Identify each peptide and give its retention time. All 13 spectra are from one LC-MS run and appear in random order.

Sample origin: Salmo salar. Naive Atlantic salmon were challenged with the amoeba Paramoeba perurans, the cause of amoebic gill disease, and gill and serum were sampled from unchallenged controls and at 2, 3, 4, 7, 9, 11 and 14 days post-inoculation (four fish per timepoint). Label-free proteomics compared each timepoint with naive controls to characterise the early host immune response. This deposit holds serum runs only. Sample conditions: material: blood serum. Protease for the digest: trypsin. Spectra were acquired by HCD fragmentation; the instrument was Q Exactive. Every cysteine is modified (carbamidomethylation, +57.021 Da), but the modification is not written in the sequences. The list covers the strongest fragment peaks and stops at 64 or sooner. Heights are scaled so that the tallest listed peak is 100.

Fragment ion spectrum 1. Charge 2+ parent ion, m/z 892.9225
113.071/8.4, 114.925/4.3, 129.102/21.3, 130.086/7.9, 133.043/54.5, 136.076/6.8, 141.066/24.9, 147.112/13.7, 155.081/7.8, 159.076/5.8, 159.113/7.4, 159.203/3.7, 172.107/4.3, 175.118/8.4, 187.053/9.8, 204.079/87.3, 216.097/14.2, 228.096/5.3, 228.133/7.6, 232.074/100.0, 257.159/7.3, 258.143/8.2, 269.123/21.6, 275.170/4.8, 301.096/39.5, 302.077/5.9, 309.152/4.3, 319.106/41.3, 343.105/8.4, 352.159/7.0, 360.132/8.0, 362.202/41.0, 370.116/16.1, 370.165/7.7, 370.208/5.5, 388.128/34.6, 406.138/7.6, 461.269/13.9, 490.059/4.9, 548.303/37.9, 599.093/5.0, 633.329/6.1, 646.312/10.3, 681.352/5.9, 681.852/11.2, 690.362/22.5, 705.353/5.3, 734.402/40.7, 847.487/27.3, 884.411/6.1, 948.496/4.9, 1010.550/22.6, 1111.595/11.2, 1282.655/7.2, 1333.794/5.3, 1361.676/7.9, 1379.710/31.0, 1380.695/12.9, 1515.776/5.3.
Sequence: CASSPGNTYLSVSVSQK, probability 90%
Fragment assignments: [(129.102, "y1-H2O"), (130.086, "y1-NH3"), (133.043, "a1"), (136.076, "imm. Y"), (141.066, "internal AS-H2O"), (147.112, "y1"), (155.081, "internal PG"), (159.076, "internal AS"), (204.079, "a2"), (216.097, "internal NT"), (232.074, "b2"), (257.159, "y2-H2O"), (258.143, "y2-NH3"), (269.123, "internal PGN"), (275.170, "y2"), (301.096, "b3-H2O"), (319.106, "b3"), (362.202, "y3"), (388.128, "b4-H2O"), (406.138, "b4"), (461.269, "y4"), (548.303, "y5"), (681.352, "y13-H2O++"), (681.852, "y13-NH3++"), (690.362, "y13++"), (734.402, "y7"), (847.487, "y8"), (884.411, "precursor-NH3++"), (1010.550, "y9"), (1111.595, "y10"), (1282.655, "y12"), (1379.710, "y13")]
Elution time: 28.0 minutes

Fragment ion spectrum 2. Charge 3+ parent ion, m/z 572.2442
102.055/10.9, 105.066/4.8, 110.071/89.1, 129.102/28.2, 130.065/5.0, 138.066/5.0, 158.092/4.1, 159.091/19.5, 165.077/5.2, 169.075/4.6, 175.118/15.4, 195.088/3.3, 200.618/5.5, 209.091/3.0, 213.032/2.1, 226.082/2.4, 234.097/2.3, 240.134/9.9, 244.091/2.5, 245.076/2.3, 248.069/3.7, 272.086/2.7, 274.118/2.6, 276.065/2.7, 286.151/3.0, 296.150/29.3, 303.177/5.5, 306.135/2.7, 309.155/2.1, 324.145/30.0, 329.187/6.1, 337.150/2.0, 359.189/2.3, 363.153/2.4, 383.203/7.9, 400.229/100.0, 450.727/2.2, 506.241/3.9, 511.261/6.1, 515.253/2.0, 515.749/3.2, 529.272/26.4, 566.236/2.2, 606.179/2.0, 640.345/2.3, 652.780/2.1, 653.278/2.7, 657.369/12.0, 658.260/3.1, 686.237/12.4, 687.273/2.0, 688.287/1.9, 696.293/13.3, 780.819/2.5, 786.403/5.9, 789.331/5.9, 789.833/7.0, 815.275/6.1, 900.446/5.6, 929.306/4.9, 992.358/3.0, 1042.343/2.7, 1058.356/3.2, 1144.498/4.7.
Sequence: HWSCDENEKEPGAR, probability 99%
Fragment assignments: [(102.055, "imm. E"), (110.071, "imm. H"), (158.092, "y1-NH3"), (159.091, "imm. W"), (175.118, "y1"), (200.618, "y4++"), (226.082, "internal EN-H2O"), (244.091, "internal EN"), (245.076, "internal DE"), (248.069, "internal SC"), (274.118, "internal WS"), (276.065, "internal CD"), (286.151, "y3-NH3"), (296.150, "a2"), (303.177, "y3"), (306.135, "b2-H2O"), (324.145, "b2"), (329.187, "y6++"), (383.203, "y4-NH3"), (400.229, "y4"), (450.727, "y8++"), (506.241, "y9-H2O++"), (511.261, "y5-H2O"), (515.253, "y9++"), (529.272, "y5"), (566.236, "precursor-H2O+++"), (640.345, "y6-NH3"), (652.780, "y11++"), (653.278, "y11++ iso1"), (657.369, "y6"), (658.260, "b10++"), (686.237, "b5"), (696.293, "y12++"), (780.819, "y13-NH3++"), (786.403, "y7"), (789.331, "y13++"), (789.833, "y13++ iso1"), (815.275, "b6"), (900.446, "y8"), (929.306, "b7"), (1058.356, "b8")]
Elution time: 11.6 minutes

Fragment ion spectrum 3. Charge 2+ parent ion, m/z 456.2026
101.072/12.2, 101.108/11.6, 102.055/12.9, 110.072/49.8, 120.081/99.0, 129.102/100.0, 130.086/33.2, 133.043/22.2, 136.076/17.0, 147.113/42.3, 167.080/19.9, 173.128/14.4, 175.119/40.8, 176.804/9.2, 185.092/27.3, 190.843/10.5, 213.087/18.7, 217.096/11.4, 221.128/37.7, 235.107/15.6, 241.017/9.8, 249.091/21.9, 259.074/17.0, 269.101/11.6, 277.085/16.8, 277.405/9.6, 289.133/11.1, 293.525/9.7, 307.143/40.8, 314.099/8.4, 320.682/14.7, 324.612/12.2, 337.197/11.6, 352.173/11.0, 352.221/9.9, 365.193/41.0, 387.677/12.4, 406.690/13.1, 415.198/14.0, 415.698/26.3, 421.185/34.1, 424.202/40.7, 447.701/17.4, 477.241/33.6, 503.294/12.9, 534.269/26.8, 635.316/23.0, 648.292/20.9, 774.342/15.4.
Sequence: M[+15.9949]ETLNCK, probability 99%
Fragment assignments: [(101.108, "imm. K"), (102.055, "imm. E"), (129.102, "y1-H2O"), (130.086, "y1-NH3"), (133.043, "imm. C(cam)"), (147.113, "y1"), (213.087, "b2-CH4SO"), (249.091, "a2"), (259.074, "b2-H2O"), (277.085, "b2"), (289.133, "y2-H2O"), (307.143, "y2"), (421.185, "y3"), (424.202, "precursor-CH4SO++"), (534.269, "y4"), (635.316, "y5")]
Elution time: 8.6 minutes

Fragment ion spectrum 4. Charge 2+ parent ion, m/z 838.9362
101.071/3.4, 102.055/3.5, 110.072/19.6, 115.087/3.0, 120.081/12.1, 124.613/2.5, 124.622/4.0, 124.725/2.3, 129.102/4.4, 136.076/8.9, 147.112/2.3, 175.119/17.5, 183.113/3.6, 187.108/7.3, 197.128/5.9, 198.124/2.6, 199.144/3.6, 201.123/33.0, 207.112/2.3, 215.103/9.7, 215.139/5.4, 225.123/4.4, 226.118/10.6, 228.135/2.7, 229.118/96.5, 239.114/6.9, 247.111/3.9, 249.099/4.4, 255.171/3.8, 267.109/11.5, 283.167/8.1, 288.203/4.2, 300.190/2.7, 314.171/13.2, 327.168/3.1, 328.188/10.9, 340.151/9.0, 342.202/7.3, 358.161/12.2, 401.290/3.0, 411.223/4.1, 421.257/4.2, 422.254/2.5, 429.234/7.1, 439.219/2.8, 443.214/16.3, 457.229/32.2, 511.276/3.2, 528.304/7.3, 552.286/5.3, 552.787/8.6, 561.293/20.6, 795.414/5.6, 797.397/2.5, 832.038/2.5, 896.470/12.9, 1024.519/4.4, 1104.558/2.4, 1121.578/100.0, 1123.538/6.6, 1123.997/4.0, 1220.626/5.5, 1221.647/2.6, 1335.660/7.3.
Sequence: VEIDVPQTCSFILR, probability 99%
Fragment assignments: [(101.071, "imm. Q"), (102.055, "imm. E"), (120.081, "imm. F"), (175.119, "y1"), (187.108, "internal DV-CO"), (197.128, "internal VP"), (198.124, "internal PQ-CO"), (201.123, "a2"), (215.103, "internal DV"), (226.118, "internal PQ"), (229.118, "b2"), (288.203, "y2"), (327.168, "internal PQT"), (328.188, "internal IDV"), (340.151, "internal EID-H2O"), (342.202, "b3"), (358.161, "internal EID"), (401.290, "y3"), (429.234, "a4"), (439.219, "b4-H2O"), (457.229, "b4"), (552.286, "y9-H2O++"), (552.787, "y9-NH3++"), (561.293, "y9++"), (795.414, "y6"), (896.470, "y7"), (1024.519, "y8"), (1104.558, "y9-NH3"), (1121.578, "y9"), (1335.660, "y11")]
Elution time: 44.1 minutes

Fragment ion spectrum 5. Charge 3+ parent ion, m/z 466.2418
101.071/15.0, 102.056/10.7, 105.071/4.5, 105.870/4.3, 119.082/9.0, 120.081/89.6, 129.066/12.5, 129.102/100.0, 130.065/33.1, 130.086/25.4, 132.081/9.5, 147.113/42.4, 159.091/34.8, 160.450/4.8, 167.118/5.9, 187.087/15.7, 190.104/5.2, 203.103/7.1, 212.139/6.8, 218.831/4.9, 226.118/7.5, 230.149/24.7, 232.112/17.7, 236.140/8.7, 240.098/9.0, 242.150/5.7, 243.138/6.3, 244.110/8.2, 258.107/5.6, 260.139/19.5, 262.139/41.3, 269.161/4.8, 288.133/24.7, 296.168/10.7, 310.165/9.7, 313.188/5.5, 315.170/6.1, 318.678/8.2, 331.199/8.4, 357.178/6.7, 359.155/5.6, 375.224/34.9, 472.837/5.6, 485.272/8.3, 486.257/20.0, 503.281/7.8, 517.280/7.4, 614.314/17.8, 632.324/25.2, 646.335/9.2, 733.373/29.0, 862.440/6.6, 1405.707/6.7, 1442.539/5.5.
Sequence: TKTWFTEQLDK, probability 99%
Fragment assignments: [(101.071, "imm. Q"), (102.056, "imm. E"), (120.081, "imm. F"), (129.102, "y1-H2O"), (130.086, "y1-NH3"), (147.113, "y1"), (159.091, "imm. W"), (212.139, "b2-H2O"), (230.149, "b2"), (240.098, "internal EQ-H2O"), (242.150, "internal QL"), (243.138, "y4-H2O++"), (258.107, "internal EQ"), (260.139, "internal TW-CO"), (262.139, "y2"), (288.133, "internal TW"), (313.188, "b3-H2O"), (331.199, "b3"), (357.178, "internal QLD"), (359.155, "internal TEQ"), (375.224, "y3"), (485.272, "y4-H2O"), (486.257, "y4-NH3"), (503.281, "y4"), (517.280, "b4"), (614.314, "y5-H2O"), (632.324, "y5"), (646.335, "b5-H2O"), (733.373, "y6"), (862.440, "y7-H2O")]
Elution time: 30.1 minutes

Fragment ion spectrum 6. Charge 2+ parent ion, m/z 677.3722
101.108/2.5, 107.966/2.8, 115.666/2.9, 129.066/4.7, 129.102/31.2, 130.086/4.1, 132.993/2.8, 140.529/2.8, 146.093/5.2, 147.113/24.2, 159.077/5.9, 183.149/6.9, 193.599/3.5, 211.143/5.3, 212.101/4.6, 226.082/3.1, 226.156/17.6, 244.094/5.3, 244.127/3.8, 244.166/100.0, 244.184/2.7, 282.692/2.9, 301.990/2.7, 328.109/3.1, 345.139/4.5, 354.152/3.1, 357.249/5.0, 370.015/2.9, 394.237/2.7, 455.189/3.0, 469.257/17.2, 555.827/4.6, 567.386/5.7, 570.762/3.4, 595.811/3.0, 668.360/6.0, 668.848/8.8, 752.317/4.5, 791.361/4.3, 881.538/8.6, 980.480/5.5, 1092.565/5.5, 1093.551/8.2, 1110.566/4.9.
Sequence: QDTQGKEPIIPK, probability 99%
Fragment assignments: [(101.108, "imm. K"), (129.102, "y1-H2O"), (130.086, "y1-NH3"), (147.113, "y1"), (183.149, "internal PI-CO"), (211.143, "internal PI"), (226.082, "b2-H2O"), (226.156, "y2-H2O"), (244.094, "b2"), (244.166, "y2"), (328.109, "b3-NH3"), (345.139, "b3"), (357.249, "y3"), (455.189, "b4-H2O"), (555.827, "y10++"), (567.386, "y5"), (595.811, "b11-NH3++"), (668.360, "precursor-H2O++"), (668.848, "precursor-NH3++"), (881.538, "y8"), (1092.565, "b10-H2O"), (1093.551, "b10-NH3"), (1110.566, "b10")]
Elution time: 16.5 minutes

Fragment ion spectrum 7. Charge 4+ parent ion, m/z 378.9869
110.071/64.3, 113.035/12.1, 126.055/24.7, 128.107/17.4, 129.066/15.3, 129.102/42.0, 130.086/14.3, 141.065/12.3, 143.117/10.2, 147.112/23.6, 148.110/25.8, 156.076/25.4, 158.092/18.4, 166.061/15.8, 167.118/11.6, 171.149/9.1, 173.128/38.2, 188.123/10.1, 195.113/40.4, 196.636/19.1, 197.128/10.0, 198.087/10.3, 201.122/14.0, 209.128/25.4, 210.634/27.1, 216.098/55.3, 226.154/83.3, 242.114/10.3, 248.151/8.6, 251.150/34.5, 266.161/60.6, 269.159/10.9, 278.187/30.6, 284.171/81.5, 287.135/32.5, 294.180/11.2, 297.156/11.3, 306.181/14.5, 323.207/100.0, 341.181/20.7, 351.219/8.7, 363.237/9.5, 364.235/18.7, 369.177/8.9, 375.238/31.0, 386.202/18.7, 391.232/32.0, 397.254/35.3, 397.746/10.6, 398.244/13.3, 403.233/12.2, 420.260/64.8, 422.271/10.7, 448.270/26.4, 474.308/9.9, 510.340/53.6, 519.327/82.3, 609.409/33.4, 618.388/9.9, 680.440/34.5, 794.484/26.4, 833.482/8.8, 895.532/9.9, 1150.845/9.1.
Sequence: KPPPVVTNAVIIHK, probability 99%
Fragment assignments: [(110.071, "imm. H"), (129.102, "y1-H2O"), (130.086, "y1-NH3"), (147.112, "y1"), (167.118, "internal PP-CO"), (173.128, "internal VT-CO"), (195.113, "internal PP"), (197.128, "internal PV"), (198.087, "internal TN-H2O"), (201.122, "internal VT"), (209.128, "b2-NH3"), (210.634, "b4++"), (216.098, "internal TN"), (226.154, "b2"), (251.150, "internal IH"), (266.161, "y2-H2O"), (284.171, "y2"), (287.135, "internal TNA"), (294.180, "internal PPV"), (306.181, "b3-NH3"), (323.207, "b3"), (351.219, "b7-H2O++"), (364.235, "internal IIH"), (386.202, "internal VTNA"), (391.232, "internal PPPV"), (397.254, "y3"), (397.746, "y7++"), (403.233, "b4-NH3"), (420.260, "b4"), (448.270, "y8++"), (510.340, "y4"), (519.327, "b5"), (609.409, "y5"), (680.440, "y6"), (794.484, "y7"), (833.482, "b8"), (895.532, "y8")]
Elution time: 22.7 minutes

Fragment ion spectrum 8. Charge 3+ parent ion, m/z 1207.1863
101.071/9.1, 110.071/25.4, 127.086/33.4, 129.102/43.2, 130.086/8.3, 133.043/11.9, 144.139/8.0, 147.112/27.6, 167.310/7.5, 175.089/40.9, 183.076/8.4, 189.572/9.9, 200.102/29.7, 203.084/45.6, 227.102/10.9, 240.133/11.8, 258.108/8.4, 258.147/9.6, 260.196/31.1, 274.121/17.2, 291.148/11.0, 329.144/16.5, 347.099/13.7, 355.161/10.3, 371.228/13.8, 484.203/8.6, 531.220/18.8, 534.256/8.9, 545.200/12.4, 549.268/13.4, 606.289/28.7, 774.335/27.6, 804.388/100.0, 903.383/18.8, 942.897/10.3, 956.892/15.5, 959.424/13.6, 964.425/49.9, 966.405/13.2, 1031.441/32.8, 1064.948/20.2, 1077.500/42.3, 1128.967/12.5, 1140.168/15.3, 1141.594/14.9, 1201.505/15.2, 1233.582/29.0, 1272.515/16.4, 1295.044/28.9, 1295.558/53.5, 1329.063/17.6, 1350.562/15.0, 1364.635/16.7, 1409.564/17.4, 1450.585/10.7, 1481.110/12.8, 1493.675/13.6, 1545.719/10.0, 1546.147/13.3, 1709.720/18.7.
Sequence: AMAQEKDEQPEAGGCTHASEQMGVLCPTGCELK, probability 99%
Fragment assignments: [(101.071, "imm. Q"), (110.071, "imm. H"), (129.102, "y1-H2O"), (130.086, "y1-NH3"), (133.043, "imm. C(cam)"), (147.112, "y1"), (175.089, "a2"), (200.102, "internal AQ"), (203.084, "b2"), (227.102, "internal PE"), (258.108, "internal QE"), (260.196, "y2"), (274.121, "b3"), (329.144, "internal AQE"), (347.099, "internal GCE"), (355.161, "internal EQP"), (371.228, "y3-H2O"), (484.203, "internal EQPE"), (531.220, "b5"), (545.200, "internal PTGCE"), (549.268, "y4"), (606.289, "y5"), (774.335, "b7"), (804.388, "y7"), (903.383, "b8"), (964.425, "y8"), (1031.441, "b9"), (1077.500, "y9"), (1201.505, "precursor-NH3+++"), (1233.582, "y11"), (1295.044, "y24++"), (1350.562, "y25-NH3++"), (1364.635, "y12"), (1481.110, "y27++")]
Elution time: 28.1 minutes

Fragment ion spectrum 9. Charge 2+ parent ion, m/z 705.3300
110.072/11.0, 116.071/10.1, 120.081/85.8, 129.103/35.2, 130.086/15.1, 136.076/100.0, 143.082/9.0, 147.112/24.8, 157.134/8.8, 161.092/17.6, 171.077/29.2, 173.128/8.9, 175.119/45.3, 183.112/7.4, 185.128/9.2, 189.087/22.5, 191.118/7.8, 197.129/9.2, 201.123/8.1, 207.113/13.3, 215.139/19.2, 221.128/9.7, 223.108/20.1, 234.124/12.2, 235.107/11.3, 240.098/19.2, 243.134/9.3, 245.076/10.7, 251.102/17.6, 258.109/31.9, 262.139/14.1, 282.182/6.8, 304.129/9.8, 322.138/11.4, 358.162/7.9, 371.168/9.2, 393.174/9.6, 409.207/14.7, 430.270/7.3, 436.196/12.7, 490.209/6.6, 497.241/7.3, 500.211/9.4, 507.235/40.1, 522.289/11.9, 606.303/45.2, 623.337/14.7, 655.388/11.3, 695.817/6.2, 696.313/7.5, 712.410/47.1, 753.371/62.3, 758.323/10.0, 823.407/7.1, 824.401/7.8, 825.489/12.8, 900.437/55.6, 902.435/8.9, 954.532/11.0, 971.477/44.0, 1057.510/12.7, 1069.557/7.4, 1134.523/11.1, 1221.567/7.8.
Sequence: TSSYAFFVATCR, probability 99%
Fragment assignments: [(120.081, "imm. F"), (136.076, "imm. Y"), (161.092, "a2"), (171.077, "b2-H2O"), (175.119, "y1"), (189.087, "b2"), (207.113, "internal YA-CO"), (223.108, "internal SY-CO"), (235.107, "internal YA"), (251.102, "internal SY"), (258.109, "b3-H2O"), (304.129, "internal SYA-H2O"), (322.138, "internal SYA"), (436.196, "y3"), (490.209, "y4-NH3"), (507.235, "y4"), (606.303, "y5"), (753.371, "y6"), (900.437, "y7"), (971.477, "y8"), (1221.567, "y10")]
Elution time: 36.4 minutes

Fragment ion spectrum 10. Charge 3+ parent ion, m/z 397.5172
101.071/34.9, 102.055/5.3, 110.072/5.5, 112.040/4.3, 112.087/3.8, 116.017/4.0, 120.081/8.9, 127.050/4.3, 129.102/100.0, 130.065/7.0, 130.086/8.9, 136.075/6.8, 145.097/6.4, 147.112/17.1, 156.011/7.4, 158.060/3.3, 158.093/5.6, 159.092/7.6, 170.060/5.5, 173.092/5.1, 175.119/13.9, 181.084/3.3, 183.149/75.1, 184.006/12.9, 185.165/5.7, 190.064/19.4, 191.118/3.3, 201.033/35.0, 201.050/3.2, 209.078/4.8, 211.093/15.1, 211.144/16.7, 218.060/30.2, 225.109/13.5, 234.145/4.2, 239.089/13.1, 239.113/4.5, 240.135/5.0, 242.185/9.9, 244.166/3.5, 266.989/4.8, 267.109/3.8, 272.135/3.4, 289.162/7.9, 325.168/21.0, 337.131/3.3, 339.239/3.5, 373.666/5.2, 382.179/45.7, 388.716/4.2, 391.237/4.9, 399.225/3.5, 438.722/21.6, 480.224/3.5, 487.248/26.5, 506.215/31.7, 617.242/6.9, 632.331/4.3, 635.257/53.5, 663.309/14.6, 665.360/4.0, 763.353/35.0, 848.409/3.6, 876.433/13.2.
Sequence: GCPLKEGCGGR, probability 99%
Fragment assignments: [(102.055, "imm. E"), (112.087, "imm. R-NH3"), (158.093, "y1-NH3"), (175.119, "y1"), (190.064, "a2"), (218.060, "b2"), (272.135, "y3-NH3"), (289.162, "y3"), (325.168, "y9+++"), (339.239, "internal PLK"), (373.666, "y7-NH3++"), (382.179, "y7++"), (438.722, "y8++"), (487.248, "y9++"), (506.215, "y5"), (617.242, "y6-H2O"), (635.257, "y6"), (763.353, "y7"), (876.433, "y8")]
Elution time: 9.3 minutes

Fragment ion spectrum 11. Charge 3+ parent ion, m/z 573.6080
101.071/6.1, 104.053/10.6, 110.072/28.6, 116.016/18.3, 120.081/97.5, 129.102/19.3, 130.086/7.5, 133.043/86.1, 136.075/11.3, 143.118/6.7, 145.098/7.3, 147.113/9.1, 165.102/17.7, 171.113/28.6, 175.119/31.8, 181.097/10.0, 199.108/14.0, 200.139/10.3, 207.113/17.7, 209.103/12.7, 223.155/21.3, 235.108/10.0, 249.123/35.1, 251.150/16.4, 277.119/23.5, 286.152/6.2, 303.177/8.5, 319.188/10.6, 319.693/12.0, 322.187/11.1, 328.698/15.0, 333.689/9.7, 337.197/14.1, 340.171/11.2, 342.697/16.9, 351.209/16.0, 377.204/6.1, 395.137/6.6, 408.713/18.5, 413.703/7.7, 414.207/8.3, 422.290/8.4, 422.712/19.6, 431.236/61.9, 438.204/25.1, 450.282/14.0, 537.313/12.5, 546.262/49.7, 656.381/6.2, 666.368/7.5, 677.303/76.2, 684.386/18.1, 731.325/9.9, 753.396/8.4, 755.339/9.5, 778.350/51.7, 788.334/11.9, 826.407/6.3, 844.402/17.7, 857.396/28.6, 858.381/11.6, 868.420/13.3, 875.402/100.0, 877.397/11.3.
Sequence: KAHISFCPTMDQQR, probability 99%
Fragment assignments: [(101.071, "imm. Q"), (104.053, "imm. M"), (110.072, "imm. H"), (120.081, "imm. F"), (133.043, "imm. C(cam)"), (171.113, "internal PT-CO"), (175.119, "y1"), (181.097, "internal PT-H2O"), (199.108, "internal PT"), (200.139, "b2"), (207.113, "internal SF-CO"), (209.103, "internal AH"), (223.155, "internal HI-CO"), (235.108, "internal SF"), (251.150, "internal HI"), (286.152, "y2-NH3"), (303.177, "y2"), (319.188, "b3-H2O"), (322.187, "internal AHI"), (333.689, "b6-H2O++"), (337.197, "b3"), (342.697, "b6++"), (395.137, "internal SFC"), (413.703, "b7-H2O++"), (414.207, "y3-NH3"), (422.290, "a4"), (422.712, "b7++"), (431.236, "y3"), (438.204, "y7++"), (450.282, "b4"), (537.313, "b5"), (546.262, "y4"), (666.368, "b6-H2O"), (677.303, "y5"), (684.386, "b6"), (778.350, "y6"), (826.407, "b7-H2O"), (857.396, "y7-H2O"), (858.381, "y7-NH3"), (875.402, "y7")]
Elution time: 20.9 minutes

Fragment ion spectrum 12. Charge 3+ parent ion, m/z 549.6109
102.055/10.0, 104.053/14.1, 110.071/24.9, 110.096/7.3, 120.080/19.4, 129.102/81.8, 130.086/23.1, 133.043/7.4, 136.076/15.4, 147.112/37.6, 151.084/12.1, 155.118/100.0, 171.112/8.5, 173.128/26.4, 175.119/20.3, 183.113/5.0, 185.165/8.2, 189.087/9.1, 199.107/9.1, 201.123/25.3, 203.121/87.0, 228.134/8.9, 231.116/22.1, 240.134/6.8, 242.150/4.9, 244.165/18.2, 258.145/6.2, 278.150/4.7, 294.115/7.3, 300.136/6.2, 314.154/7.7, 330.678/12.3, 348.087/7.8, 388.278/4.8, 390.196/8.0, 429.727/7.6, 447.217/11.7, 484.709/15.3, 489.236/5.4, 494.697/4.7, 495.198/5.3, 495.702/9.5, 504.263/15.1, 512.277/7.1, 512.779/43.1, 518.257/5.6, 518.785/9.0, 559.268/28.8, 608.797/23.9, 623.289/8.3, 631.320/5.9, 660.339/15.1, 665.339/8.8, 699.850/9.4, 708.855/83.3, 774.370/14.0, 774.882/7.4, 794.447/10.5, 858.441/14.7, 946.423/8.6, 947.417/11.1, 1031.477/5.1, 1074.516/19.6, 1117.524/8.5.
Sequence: VMSLVAERENAGGGEK, probability 99%
Fragment assignments: [(102.055, "imm. E"), (104.053, "imm. M"), (129.102, "y1-H2O"), (130.086, "y1-NH3"), (147.112, "y1"), (203.121, "a2"), (231.116, "b2"), (258.145, "y2-H2O"), (300.136, "b3-H2O"), (390.196, "y4"), (447.217, "y5"), (518.257, "y6"), (559.268, "y11++"), (608.797, "y12++"), (665.339, "y13++"), (699.850, "y14-H2O++"), (708.855, "y14++"), (774.370, "y15++"), (1117.524, "y11")]
Elution time: 20.3 minutes

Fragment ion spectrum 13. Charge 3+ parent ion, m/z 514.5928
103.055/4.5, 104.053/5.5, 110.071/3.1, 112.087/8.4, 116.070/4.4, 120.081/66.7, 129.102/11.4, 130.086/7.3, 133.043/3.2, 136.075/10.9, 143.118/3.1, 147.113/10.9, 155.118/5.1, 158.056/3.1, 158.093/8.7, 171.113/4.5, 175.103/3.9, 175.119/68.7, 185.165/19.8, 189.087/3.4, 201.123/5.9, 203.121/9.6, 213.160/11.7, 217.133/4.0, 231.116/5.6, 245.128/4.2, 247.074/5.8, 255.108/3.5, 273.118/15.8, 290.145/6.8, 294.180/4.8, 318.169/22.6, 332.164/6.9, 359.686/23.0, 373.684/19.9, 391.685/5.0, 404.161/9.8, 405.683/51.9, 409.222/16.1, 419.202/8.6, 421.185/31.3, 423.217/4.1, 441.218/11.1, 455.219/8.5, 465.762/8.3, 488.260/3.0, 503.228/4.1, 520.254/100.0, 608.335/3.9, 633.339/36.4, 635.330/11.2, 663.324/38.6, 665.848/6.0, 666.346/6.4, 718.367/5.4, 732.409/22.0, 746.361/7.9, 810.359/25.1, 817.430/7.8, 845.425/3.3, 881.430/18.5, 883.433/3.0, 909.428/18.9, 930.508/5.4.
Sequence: FDRPFM[+15.9949]VIVMDR, probability 99%
Fragment assignments: [(104.053, "imm. M"), (112.087, "imm. R-NH3"), (120.081, "imm. F"), (158.093, "y1-NH3"), (175.119, "y1"), (185.165, "internal VI-CO"), (203.121, "internal VM-CO"), (213.160, "internal VI"), (217.133, "internal PF-CO"), (231.116, "internal VM"), (245.128, "internal PF"), (247.074, "internal MD"), (273.118, "y2-NH3"), (290.145, "y2"), (332.164, "b5++"), (404.161, "y3-NH3"), (405.683, "b6++"), (419.202, "b3"), (421.185, "y3"), (455.219, "b7++"), (503.228, "y4-NH3"), (520.254, "y4"), (633.339, "y5"), (635.330, "a5"), (663.324, "b5"), (732.409, "y6"), (746.361, "b6-CH4SO"), (810.359, "b6"), (845.425, "b7-CH4SO"), (881.430, "a7"), (909.428, "b7")]
Elution time: 37.8 minutes